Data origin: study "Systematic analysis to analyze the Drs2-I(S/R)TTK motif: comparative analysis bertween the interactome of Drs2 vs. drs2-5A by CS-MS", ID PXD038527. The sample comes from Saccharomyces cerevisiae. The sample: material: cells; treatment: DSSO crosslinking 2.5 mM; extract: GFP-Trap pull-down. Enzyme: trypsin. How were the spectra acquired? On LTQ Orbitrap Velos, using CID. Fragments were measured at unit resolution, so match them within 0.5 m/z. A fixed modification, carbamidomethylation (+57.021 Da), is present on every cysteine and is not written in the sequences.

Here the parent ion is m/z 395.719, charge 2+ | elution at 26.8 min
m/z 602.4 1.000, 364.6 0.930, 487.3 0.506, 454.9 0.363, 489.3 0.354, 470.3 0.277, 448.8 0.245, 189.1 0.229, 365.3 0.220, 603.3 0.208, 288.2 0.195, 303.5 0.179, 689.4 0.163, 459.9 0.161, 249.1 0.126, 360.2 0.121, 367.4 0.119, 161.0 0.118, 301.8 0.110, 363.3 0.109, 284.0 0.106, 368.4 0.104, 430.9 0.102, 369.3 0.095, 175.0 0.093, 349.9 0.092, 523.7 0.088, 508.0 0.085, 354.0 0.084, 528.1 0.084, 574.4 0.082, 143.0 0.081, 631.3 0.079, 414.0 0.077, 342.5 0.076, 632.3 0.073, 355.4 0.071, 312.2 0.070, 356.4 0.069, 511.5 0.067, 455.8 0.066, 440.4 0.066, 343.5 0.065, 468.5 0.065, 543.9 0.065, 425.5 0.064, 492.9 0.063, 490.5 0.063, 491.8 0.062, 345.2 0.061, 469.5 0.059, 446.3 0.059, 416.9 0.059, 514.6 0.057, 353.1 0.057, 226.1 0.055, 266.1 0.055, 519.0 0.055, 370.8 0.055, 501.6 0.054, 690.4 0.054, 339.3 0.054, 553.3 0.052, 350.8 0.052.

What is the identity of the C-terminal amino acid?
Lysine (K).

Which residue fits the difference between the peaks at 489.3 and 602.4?
The step is 113.1; leucine or isoleucine (L/I) has residue mass 113.1 and matches it.

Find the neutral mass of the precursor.
789.423 Da = 2 × (m/z − 1.00728).

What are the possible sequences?
TSIDLNK (probable)

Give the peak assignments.
  489.3 y4
  602.4 y5
  301.8 y5^2+
  689.4 y6
  345.2 y6^2+
  189.1 b2
  161.0 a2
  603.3 y5 isotope
  690.4 y6 isotope